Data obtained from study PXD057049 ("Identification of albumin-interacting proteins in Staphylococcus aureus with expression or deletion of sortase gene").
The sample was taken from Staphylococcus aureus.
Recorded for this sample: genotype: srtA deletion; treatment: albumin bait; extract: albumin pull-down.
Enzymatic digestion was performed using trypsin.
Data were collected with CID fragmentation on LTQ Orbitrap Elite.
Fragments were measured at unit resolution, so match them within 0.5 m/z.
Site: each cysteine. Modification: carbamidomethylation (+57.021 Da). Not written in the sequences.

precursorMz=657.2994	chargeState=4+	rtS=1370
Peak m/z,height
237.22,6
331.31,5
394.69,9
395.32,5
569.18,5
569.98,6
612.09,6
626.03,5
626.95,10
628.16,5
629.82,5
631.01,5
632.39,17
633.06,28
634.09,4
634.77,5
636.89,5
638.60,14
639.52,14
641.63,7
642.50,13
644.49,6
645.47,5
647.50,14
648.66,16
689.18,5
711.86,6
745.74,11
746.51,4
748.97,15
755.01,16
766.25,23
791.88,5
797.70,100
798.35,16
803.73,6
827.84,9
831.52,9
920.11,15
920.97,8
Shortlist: unidentified